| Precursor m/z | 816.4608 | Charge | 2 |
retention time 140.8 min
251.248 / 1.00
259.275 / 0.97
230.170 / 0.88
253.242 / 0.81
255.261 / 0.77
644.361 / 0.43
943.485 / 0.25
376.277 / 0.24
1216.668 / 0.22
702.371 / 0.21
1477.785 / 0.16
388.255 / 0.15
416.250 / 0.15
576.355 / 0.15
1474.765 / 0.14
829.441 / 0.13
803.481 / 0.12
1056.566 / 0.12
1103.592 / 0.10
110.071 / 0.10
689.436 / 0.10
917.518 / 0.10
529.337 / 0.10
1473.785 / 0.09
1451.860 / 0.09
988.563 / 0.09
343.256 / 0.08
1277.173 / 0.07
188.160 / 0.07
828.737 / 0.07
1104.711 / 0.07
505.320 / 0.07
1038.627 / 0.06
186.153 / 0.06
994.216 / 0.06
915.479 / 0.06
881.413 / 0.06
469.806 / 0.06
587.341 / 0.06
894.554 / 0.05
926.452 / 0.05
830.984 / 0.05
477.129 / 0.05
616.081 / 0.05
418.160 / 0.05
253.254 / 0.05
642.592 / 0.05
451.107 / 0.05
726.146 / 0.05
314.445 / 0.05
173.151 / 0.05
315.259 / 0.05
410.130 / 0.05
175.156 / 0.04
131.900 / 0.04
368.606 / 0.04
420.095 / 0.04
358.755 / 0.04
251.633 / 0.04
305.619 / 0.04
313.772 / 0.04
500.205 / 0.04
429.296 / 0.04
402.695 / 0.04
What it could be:
1) (+229.16)-WLDANNLAEK(+229.16)	almost certain
Modifications: a TMT 6/10/11-plex tag on the N-terminus and a TMT 6/10/11-plex tag on K10
Calculated monoisotopic mass: 1630.9085 Da
Share of listed intensity explained: 36%
Measured neutral mass: 1630.907 Da
Peak identities: [(230.170, "tag ion"), (644.361, "b3"), (943.485, "b6"), (376.277, "y1"), (1216.668, "y9"), (388.255, "a1"), (416.250, "b1"), (576.355, "y3"), (829.441, "b5"), (803.481, "y5"), (1056.566, "b7"), (1103.592, "y8"), (689.436, "y4"), (917.518, "y6"), (529.337, "b2"), (988.563, "y7"), (505.320, "y2"), (926.452, "b6-NH3")]

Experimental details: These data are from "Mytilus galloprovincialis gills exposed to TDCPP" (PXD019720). Organism of origin: Mytilus galloprovincialis. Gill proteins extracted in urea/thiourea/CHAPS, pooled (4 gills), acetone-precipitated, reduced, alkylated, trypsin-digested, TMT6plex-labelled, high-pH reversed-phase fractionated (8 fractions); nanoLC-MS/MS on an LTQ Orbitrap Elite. Recorded for this sample: run type: fraction series; material: gills; mixed conditions: control, solvent control (acetone) and TDCPP 10 µg/L at 7 and 28 days; extract: high pH reversed-phase peptide fraction; fraction: fraction 5. Proteolytic enzyme: trypsin. Spectrometer: LTQ Orbitrap Elite.